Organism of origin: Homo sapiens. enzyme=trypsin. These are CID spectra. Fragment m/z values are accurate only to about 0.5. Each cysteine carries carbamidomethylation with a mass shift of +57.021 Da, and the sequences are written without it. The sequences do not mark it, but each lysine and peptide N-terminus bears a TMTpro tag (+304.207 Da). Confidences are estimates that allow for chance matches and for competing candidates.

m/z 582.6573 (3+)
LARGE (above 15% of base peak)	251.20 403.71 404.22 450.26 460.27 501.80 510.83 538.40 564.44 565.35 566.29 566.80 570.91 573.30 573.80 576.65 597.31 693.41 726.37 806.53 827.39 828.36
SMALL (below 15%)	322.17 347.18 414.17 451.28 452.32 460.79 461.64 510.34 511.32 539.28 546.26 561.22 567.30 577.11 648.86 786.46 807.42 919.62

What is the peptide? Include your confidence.
FIQLLTEFQM[Oxidation]R
How sure: almost certain

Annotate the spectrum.
y2 322.17, y3 450.26, y4 597.31, y5 726.37, y6 827.39, y6++ 414.17, b3 693.41, b4 806.53, b5 919.62, b5++ 460.27, b6++ 510.83, b8++ 648.86, b10++ 786.46, b6-H2O++ 501.80, b7-H2O++ 566.29, parent-H2O+++ 576.65, b4 iso1 807.42, y6 iso1 828.36

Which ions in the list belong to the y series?
y2, y3, y4, y5 and y6.

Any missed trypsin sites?
There are none.

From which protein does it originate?
ATPase family AAA domain-containing protein 5 (ATAD5, Q96QE3), residues 1492 to 1502.

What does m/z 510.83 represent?
The m/z 510.83 peak is b6++, meaning the first 6 residues (FIQLLT), charge 2+.